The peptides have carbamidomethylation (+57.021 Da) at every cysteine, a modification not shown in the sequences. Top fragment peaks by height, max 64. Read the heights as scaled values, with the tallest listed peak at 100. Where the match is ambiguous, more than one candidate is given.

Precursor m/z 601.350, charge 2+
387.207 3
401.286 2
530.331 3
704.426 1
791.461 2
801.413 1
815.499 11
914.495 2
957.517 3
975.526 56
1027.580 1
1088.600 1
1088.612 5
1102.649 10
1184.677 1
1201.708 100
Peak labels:
  401.286 y3
  530.331 y4
  815.499 y6
  975.526 y7
  1088.612 y8
  387.207 b3
  801.413 b6
  914.495 b7
  1027.580 b8
  957.517 y7-H2O
Candidates, best first:
- LICK(hib)AELIR (75%)
Precursor neutral mass: 1200.685 Da

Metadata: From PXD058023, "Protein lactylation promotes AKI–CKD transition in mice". The biological material was derived from Mus musculus. Conditions of this sample: material: kidney. Proteolysis: trypsin. MS instrument: timsTOF Pro. Processing: isotope clusters collapsed and converted to charge 1; other peaks left as measured.